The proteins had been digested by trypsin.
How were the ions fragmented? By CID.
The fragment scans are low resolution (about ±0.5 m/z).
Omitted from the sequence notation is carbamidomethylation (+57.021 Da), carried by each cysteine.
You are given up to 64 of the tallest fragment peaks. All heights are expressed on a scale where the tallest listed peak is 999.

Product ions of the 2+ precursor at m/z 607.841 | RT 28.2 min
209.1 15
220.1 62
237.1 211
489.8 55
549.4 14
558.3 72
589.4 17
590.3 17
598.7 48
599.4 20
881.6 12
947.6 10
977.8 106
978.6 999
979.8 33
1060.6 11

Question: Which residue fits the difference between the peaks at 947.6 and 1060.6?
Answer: Taking the difference yields 113.0, in agreement with leucine or isoleucine (L/I), residue mass 113.1.

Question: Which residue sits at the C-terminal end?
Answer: Lysine, K.

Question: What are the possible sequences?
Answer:
- VHPNSNIGQIK[Label:13C(6)15N(2)]	almost certain

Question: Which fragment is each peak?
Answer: 220.1 (b2-NH3+); 237.1 (b2+); 489.8 (y9++); 558.3 (y10++); 947.6 (b9+); 978.6 (y9+); 979.8 (y9+ isotope); 1060.6 (b10+)

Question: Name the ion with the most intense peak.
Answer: Identity of m/z 978.6: y9+ - the last 9 residues (PNSNIGQIK), charge 1+.

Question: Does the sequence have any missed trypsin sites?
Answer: The peptide contains none.